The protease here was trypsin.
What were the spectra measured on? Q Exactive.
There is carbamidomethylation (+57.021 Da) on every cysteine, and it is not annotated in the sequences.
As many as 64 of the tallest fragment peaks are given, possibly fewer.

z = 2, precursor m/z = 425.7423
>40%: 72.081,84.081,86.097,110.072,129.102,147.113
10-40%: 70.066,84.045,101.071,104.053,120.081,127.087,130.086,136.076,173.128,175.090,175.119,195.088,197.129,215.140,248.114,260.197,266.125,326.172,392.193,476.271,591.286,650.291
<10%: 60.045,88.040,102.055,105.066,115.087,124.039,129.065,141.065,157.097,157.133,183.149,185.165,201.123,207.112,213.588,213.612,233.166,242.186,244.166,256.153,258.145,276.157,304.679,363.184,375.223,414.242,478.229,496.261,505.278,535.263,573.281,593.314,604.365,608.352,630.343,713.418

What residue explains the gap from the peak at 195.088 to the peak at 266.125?
The spacing comes out at 71.037. That corresponds to alanine (A), residue mass 71.037.

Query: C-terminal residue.
Lysine, written K.

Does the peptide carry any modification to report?
No modifications to list.

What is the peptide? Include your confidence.
HGAPLDIK
Match confidence: 99%

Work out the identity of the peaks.
y1 at 147.113, y2 at 260.197, y3 at 375.223, y7 at 713.418, b2 at 195.088, b3 at 266.125, b6 at 591.286, y1-H2O at 129.102, y1-NH3 at 130.086, y2-H2O at 242.186, b3-H2O at 248.114, b6-H2O at 573.281, internal GA-CO at 101.071, internal GA at 129.065, internal PLD at 326.172, imm. P at 70.066, imm. K-NH3 at 84.081, imm. L/I at 86.097, imm. D at 88.040, imm. H at 110.072

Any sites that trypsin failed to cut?
Count: 0.